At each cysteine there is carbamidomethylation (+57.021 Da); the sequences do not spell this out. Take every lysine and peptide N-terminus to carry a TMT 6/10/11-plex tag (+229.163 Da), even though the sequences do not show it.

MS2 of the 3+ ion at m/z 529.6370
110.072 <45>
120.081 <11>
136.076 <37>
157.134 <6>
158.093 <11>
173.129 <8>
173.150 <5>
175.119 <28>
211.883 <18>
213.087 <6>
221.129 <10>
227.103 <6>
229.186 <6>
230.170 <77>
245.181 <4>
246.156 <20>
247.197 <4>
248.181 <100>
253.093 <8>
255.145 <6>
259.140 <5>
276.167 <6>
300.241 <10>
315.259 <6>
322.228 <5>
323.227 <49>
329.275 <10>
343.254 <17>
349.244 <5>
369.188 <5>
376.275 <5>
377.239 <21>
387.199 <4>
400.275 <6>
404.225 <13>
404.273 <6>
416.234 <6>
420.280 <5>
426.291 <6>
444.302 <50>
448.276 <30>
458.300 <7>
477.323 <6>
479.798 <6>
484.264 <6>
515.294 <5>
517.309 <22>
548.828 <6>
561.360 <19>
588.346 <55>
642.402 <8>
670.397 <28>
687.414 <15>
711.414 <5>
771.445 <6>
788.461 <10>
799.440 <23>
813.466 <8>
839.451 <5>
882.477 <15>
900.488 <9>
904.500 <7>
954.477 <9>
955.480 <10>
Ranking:
1. ITPEETVAIQTR 99%
Modified residues: only the fixed ones
Mass error: +0.8 ppm
Explained intensity: 42%
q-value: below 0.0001
Neutral mass: 1585.889 Da
Annotation: {"y1-17": 158.093, "y1": 175.119, "cleaved tag": 230.170, "y2-17": 259.140, "y2": 276.167, "a1": 315.259, "b1": 343.254, "y3-17": 387.199, "y3": 404.225, "b2-18": 426.291, "b2": 444.302, "y4": 517.309, "y5": 588.346, "a4": 642.402, "b4": 670.397, "y6": 687.414, "a5": 771.445, "y7": 788.461, "b5": 799.440, "b6-18": 882.477, "b6": 900.488}

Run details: Sample species: Synechococcus elongatus PCC 7942 = FACHB-805. Experimental condition: strain: PCC 7942; method: TMT labelling, nanoLC-MS/MS Q Exactive HF-X, HCD DDA; mixed conditions: uninduced, 2 h induced, 4 h induced degron system (3 replicates each). Protease used: trypsin.